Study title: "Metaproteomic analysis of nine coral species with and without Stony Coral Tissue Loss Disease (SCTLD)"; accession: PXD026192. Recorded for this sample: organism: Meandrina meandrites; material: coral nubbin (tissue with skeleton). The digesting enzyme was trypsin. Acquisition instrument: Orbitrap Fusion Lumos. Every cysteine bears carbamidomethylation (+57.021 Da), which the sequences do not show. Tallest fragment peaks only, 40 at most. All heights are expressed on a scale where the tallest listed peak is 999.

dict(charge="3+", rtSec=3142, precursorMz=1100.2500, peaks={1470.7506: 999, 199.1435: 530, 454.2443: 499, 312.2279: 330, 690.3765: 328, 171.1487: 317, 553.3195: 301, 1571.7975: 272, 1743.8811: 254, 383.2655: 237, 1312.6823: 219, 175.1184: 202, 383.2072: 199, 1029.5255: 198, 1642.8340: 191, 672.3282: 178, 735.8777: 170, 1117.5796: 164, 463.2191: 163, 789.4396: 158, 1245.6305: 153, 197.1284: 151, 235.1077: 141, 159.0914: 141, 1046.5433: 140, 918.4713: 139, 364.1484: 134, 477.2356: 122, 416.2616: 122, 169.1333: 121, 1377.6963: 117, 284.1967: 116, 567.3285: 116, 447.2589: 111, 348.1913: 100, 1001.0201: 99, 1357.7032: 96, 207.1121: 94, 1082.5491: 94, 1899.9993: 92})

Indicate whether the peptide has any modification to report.
No reportable modification.

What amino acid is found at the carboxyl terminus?
Arginine (R)

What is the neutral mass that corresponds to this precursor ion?
3297.728 Da, obtained as 3 × (m/z − 1.00728).

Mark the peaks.
159.0914 is Imm-W, 169.1333 is internal-PV-28, 171.1487 is a2, 175.1184 is y1, 197.1284 is internal-PV, 199.1435 is b2, 207.1121 is internal-AY-28, 235.1077 is internal-AY, 284.1967 is internal-VIA, 312.2279 is b3, 348.1913 is internal-IAY, 364.1484 is internal-AYE, 383.2072 is internal-PVW, 383.2655 is b4, 416.2616 is y3, 447.2589 is internal-VIAY, 454.2443 is internal-PVWA, 477.2356 is internal-IAYE, 553.3195 is y4, 567.3285 is internal-PVWAI, 690.3765 is y5, 735.8777 is y12^2+, 789.4396 is y6, 1001.0201 is y18^2+, 1029.5255 is y19^2+, 1046.5433 is y8, 1117.5796 is y9, 1245.6305 is y10, 1312.6823 is y24^2+, 1470.7506 is y12, 1571.7975 is y13, 1642.8340 is y14, 1743.8811 is y15

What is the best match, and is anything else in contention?
VVIAYEPVWAIGTGVTATPQQAQEVHHQLR, high

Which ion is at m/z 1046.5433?
m/z 1046.5433 is assigned as y8, that is, the last 8 residues (QEVHHQLR), charge 1+.

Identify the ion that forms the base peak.
That peak, m/z 1470.7506, is y12: the last 12 residues (PQQAQEVHHQLR), charge 1+.

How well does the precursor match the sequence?
The theoretical m/z is 1100.2492, which gives an error of +0.7 ppm.

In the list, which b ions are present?
b2, b3 and b4.